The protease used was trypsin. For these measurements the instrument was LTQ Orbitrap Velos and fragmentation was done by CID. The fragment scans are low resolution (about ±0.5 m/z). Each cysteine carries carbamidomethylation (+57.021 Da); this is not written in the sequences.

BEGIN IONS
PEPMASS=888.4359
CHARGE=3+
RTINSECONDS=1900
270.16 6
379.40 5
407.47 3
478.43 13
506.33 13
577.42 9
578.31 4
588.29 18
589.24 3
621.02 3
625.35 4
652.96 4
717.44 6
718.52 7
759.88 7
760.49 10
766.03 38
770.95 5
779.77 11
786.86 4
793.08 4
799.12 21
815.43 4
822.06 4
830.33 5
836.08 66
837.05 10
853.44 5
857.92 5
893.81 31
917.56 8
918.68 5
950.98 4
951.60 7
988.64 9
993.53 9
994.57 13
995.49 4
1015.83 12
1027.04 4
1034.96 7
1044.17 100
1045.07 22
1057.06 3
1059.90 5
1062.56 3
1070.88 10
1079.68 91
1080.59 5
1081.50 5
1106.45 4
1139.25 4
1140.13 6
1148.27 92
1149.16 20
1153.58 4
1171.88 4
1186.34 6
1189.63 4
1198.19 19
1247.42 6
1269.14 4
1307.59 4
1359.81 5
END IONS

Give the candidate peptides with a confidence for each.
AVVVHAGEDDLGRGGNQASLENGNAGR (99%)

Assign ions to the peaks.
mz,ion
270.16,b3
478.43,a5
506.33,b5
577.42,b6
578.31,b6 13C
588.29,y6
589.24,y6 13C
779.77,y16^2
799.12,y24^3
836.08,y17^2
893.81,y18^2
917.56,y9 or b19^2
950.98,y19^2
988.64,y10
993.53,b10
1015.83,y20^2
1044.17,y21^2
1070.88,y22-H2O^2 or y22-NH3^2
1079.68,y22^2
1148.27,y23^2

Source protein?
Superoxide dismutase [Cu-Zn] (SOD3, A0A8D0QL78), residues 240 to 266 (not unique: other genes encoding it, 3).

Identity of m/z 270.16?
The identity of the m/z 270.16 peak is b3: the first 3 residues (AVV), charge 1+.

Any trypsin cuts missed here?
The number of missed sites is 1: after R13.

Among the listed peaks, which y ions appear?
y6, y10, y16, y17, y18, y19, y20, y21, y22, y23 and y24.